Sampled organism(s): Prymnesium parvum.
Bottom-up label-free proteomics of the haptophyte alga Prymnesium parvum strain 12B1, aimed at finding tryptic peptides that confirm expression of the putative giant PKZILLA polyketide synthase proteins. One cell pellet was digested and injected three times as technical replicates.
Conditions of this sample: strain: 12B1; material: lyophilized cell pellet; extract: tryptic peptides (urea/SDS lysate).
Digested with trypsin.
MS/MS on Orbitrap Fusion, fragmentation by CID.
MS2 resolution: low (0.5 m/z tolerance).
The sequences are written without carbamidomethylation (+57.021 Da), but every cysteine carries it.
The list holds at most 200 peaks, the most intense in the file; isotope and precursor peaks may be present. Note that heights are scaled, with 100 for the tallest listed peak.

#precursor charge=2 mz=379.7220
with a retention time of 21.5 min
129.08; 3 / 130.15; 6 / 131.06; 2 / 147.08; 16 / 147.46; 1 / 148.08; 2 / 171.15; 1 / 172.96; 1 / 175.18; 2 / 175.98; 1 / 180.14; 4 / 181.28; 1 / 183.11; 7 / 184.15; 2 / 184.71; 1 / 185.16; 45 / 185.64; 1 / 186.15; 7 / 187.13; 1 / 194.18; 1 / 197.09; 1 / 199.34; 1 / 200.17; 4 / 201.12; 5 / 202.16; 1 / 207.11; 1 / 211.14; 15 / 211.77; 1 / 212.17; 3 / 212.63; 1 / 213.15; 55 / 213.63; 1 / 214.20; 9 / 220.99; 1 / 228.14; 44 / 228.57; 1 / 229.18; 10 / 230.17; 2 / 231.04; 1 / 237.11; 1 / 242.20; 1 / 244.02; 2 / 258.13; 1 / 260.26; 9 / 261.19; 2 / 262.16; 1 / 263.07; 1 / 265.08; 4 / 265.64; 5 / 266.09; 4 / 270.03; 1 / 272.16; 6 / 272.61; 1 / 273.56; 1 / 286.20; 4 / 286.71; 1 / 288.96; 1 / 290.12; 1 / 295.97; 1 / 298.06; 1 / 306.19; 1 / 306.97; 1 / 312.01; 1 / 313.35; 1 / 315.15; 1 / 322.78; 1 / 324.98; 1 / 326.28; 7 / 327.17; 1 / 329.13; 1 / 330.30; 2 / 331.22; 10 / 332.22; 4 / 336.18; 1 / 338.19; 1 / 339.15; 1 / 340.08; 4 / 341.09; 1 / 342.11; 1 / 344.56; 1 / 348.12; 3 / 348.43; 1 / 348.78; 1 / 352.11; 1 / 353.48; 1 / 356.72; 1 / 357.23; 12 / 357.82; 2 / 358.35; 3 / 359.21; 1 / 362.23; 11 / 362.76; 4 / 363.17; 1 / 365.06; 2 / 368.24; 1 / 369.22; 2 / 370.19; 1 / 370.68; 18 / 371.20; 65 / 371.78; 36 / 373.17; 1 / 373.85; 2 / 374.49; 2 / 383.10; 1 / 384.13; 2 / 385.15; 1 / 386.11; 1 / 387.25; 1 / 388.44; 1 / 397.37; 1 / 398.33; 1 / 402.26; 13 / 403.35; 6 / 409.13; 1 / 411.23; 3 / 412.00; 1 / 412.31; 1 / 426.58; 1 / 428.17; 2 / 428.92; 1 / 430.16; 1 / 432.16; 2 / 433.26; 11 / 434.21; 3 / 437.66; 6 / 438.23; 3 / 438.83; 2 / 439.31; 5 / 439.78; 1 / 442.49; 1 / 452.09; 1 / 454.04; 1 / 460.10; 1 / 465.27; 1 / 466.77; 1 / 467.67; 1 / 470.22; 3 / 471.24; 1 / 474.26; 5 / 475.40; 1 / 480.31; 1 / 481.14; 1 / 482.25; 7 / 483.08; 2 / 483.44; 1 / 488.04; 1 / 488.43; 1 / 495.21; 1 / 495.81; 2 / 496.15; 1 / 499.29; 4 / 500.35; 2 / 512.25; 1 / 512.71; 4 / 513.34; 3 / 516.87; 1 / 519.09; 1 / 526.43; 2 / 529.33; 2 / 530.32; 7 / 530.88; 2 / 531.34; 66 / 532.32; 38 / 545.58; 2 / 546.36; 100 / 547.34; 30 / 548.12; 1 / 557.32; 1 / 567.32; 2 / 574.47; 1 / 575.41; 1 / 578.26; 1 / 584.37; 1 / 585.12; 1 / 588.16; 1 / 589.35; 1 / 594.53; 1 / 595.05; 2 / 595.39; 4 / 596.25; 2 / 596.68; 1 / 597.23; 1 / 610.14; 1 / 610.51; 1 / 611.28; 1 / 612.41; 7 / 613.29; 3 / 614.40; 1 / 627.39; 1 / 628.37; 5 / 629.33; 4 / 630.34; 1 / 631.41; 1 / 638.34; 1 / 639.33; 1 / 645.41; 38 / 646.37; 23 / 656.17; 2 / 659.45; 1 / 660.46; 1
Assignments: 147.08 is y1 +K; 260.26 is y2 +I; 331.22 is y3 +A; 402.26 is y4 +A; 531.34 is y5 +E; 645.41 is y6 +N; 228.14 is b2 +LN; 357.23 is b3 +E; 499.29 is b5 +AA; 612.41 is b6 +I; 129.08 is y1-18; 130.15 is y1-17; 513.34 is y5-18; 628.37 is y6-17; 211.14 is b2-17; 340.08 is b3-17; 411.23 is b4-17; 482.25 is b5-17; 595.39 is b6-17; 200.17 is a2; 371.20 is p-18^2; 483.08 is b5-17 isotope; 500.35 is b5 isotope; 596.25 is b6-17 isotope; 613.29 is b6 isotope
Likeliest peptide: LNEAAIK
Conf.: firm, 99%
PTMs: none | Matched intensity: 35% | Bonds covered: 6 of 6 | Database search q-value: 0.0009 | Measured neutral mass: 757.429 Da | Residues the ladder does not order: none